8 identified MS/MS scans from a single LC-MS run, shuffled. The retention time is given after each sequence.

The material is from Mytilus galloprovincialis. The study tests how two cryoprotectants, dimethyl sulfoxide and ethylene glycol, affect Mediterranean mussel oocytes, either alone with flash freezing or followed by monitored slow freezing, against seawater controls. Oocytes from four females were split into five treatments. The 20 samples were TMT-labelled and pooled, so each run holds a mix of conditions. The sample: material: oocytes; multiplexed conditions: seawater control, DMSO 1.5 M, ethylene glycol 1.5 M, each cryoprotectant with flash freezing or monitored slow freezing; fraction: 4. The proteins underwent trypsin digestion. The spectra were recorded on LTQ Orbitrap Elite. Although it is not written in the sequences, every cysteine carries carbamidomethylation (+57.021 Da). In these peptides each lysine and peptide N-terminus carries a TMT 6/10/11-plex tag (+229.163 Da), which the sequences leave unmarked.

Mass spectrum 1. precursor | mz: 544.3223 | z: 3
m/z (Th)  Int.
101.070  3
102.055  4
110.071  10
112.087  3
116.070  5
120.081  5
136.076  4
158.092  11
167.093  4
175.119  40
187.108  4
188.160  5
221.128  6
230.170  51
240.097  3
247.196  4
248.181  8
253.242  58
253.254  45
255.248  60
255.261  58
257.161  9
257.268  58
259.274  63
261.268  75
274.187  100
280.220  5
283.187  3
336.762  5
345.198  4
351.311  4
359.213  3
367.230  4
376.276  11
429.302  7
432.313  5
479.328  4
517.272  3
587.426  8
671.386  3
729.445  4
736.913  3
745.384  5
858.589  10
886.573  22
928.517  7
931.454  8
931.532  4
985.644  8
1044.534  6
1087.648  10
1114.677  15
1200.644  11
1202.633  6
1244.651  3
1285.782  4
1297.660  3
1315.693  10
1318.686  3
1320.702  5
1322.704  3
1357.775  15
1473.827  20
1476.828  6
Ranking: {"KIGEVEQDVR": "99%"}
What each peak is:
ion	m/z
y1	175.119
y2	274.187
y4	517.272
y6	745.384
y8	931.454
y9	1044.534
b1	587.426
b4	886.573
b5	985.644
b6	1114.677
b8	1357.775
y1-NH3	158.092
y2-NH3	257.161
Imm-Q	101.070
Imm-E	102.055
Imm-R-NH3	112.087
tag ion	230.170
Eluted at 77.3 min

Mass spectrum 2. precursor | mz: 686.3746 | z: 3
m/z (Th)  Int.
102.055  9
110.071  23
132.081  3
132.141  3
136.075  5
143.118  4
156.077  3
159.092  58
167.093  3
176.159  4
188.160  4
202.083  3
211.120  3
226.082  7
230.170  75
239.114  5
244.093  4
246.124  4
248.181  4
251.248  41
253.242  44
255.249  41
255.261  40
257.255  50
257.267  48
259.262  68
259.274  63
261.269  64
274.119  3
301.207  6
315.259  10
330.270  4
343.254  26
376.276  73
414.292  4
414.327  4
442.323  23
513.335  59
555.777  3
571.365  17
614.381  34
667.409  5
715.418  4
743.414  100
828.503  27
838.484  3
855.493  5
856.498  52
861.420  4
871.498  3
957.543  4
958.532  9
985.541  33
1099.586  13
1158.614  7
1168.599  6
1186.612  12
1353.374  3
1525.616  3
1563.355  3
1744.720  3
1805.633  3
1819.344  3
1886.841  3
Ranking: {"LVEDGLENSWATHK": "99%"}
What each peak is:
ion	m/z
y1	376.276
y2	513.335
y3	614.381
y5	871.498
y6	958.532
b1	343.254
b2	442.323
b3	571.365
b5	743.414
b6	856.498
b7	985.541
b8	1099.586
b9	1186.612
y4-H2O	667.409
b6-H2O	838.484
b9-H2O	1168.599
a1	315.259
a2	414.327
a5	715.418
a6	828.503
a7	957.543
a9	1158.614
internal NS	202.083
internal TH-CO	211.120
internal EN-H2O	226.082
internal TH	239.114
internal EN	244.093
internal SW-CO	246.124
internal SW	274.119
Imm-E	102.055
Imm-H	110.071
Imm-W	159.092
tag ion	230.170
Eluted at 120.1 min

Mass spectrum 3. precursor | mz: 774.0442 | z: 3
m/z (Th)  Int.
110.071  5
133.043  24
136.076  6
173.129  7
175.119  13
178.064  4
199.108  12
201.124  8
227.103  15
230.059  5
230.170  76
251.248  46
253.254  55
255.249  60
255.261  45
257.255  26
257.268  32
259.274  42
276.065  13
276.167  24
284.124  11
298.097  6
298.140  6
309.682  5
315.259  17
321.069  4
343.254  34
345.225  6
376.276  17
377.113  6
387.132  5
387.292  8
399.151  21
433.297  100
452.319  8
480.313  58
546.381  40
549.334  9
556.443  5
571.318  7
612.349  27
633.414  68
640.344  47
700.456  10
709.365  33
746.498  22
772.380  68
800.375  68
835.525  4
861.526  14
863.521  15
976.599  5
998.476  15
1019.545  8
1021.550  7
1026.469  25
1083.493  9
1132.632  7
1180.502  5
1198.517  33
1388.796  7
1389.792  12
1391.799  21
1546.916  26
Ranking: {"IHCCPEGDTCDLSIGK": "99%"}
What each peak is:
ion	m/z
y1	376.276
y2	433.297
y3	546.381
y4	633.414
y5	746.498
y6	861.526
y7	1021.550
b1	343.254
b2	480.313
b3	640.344
b4	800.375
b6	1026.469
b7	1083.493
b8	1198.517
b8-H2O	1180.502
a1	315.259
a2	452.319
a3	612.349
a4	772.380
a6	998.476
internal LS-CO	173.129
internal PE-CO	199.108
internal LS	201.124
internal PE	227.103
internal CD	276.065
internal PEG	284.124
internal HC	298.097
internal CC	321.069
internal DTC	377.113
internal CPE	387.132
internal PEGD	399.151
Imm-H	110.071
Imm-C(cam)	133.043
tag ion	230.170
Eluted at 96.3 min

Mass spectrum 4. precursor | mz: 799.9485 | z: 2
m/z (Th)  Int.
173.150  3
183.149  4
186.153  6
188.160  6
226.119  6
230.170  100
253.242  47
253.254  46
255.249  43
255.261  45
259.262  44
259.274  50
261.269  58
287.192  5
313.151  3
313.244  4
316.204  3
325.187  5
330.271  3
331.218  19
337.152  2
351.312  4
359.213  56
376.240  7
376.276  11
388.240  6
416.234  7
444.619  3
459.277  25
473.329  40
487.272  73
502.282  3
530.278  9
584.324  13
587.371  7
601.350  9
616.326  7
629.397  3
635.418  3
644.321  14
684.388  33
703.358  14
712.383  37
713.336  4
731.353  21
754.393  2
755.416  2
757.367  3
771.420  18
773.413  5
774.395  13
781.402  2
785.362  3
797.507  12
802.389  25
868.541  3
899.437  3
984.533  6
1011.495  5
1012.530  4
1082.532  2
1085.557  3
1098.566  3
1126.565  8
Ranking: {"GENNSAPLNPK": "99%"}
What each peak is:
ion	m/z
y1	376.276
y2	473.329
y3	587.371
y5	797.507
y6	868.541
b1	287.192
b2	416.234
b3	530.278
b4	644.321
b5	731.353
b6	802.389
b7	899.437
b8	1012.530
b9	1126.565
b5-H2O	713.336
b6-NH3	785.362
a2	388.240
a3	502.282
a4	616.326
a5	703.358
a6	774.395
a8	984.533
tag ion	230.170
Eluted at 72.3 min

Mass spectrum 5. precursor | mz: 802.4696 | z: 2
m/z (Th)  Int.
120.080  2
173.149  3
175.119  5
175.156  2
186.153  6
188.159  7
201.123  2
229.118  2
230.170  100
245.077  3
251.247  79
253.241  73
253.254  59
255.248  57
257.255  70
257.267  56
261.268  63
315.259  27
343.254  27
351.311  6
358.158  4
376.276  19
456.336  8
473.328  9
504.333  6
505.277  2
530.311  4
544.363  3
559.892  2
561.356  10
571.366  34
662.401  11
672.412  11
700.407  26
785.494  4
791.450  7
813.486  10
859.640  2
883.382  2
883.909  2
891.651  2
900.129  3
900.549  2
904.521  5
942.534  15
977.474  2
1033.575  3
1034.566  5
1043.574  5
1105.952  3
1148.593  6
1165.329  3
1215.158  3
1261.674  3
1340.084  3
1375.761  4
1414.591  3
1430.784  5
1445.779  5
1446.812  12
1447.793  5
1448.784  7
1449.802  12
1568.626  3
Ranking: {"LLDELETGQK": "99%"}
What each peak is:
ion	m/z
y1	376.276
y2	504.333
y3	561.356
y4	662.401
y5	791.450
y6	904.521
y7	1033.575
y8	1148.593
y9	1261.674
b1	343.254
b2	456.336
b3	571.366
b4	700.407
b5	813.486
b6	942.534
b7	1043.574
a1	315.259
a4	672.412
a5	785.494
internal LDE	358.158
tag ion	230.170
Eluted at 132.7 min

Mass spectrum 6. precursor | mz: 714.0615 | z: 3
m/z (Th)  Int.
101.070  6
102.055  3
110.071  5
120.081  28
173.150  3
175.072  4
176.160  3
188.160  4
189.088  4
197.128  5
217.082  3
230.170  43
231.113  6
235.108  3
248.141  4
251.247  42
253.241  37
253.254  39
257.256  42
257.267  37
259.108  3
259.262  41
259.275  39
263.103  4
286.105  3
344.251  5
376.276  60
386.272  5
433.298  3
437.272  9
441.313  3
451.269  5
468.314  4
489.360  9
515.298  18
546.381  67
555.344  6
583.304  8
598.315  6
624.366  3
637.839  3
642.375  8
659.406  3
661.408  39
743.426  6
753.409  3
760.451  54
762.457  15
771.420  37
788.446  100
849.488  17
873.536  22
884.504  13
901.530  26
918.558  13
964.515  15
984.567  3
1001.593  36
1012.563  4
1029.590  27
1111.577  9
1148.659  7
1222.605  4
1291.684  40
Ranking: {"RVSSELQFDSTDGIK": "99%"}
What each peak is:
ion	m/z
y1	376.276
y2	489.360
y3	546.381
y4	661.408
y5	762.457
y6	849.488
y7	964.515
y8	1111.577
b1	386.272
b4	659.406
b5	788.446
b6	901.530
b6(2+)	451.269
b7	1029.590
b7(2+)	515.298
b9	1291.684
y9-NH3	1222.605
b2-NH3	468.314
b3-NH3	555.344
b4-NH3	642.375
b5-NH3	771.420
b6-NH3	884.504
b7-NH3	1012.563
a5	760.451
a6	873.536
a7	1001.593
internal SS	175.072
internal ST	189.088
internal SE	217.082
internal FD-CO	235.108
internal FD	263.103
Imm-Q	101.070
Imm-E	102.055
Imm-F	120.081
tag ion	230.170
Eluted at 105.6 min

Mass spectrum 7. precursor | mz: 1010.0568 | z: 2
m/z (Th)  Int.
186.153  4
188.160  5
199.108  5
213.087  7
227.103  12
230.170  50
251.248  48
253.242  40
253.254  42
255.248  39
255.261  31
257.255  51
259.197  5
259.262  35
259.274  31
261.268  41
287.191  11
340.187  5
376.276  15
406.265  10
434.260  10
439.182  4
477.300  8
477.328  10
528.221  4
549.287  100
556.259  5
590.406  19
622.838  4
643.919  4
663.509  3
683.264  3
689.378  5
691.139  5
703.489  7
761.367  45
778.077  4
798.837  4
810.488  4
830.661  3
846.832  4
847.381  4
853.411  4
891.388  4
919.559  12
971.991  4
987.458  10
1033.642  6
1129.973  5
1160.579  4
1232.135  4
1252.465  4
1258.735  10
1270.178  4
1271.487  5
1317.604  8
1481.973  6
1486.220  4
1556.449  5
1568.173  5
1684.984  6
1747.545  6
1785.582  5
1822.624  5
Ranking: {"GFDPDPELSEILTK": "99%"}
What each peak is:
ion	m/z
y1	376.276
y2	477.328
y3	590.406
y4	703.489
y6	919.559
y9	1258.735
b1	287.191
b2	434.260
b3	549.287
b5	761.367
b7	987.458
a1	259.197
a2	406.265
internal PEL	340.187
internal PDPE	439.182
internal PELSE	556.259
tag ion	230.170
Eluted at 170.3 min

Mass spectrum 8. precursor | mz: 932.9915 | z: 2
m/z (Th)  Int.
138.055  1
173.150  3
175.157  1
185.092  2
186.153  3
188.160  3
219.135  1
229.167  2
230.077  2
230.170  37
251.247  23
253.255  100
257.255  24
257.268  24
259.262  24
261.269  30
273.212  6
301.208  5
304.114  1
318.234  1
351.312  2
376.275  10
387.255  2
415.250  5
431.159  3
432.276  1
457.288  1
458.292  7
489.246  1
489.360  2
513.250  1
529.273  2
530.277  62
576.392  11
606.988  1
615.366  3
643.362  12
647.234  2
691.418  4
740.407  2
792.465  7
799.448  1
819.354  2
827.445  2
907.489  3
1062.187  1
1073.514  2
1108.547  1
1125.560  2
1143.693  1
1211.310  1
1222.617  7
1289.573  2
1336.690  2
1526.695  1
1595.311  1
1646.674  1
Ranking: {"ANDLPSMDTDSLK": "99%"}
What each peak is:
ion	m/z
y1	376.275
y2	489.360
y3	576.392
y4	691.418
y5	792.465
y6	907.489
y8	1125.560
y9	1222.617
b1	301.208
b2	415.250
b3	530.277
b4	643.362
b5	740.407
b6	827.445
b8	1073.514
y8-NH3	1108.547
b3-NH3	513.250
a1	273.212
a2	387.255
a4	615.366
a6	799.448
internal TDS	304.114
internal PSMD	431.159
internal PSMDTD	647.234
tag ion	230.170
Eluted at 118.6 min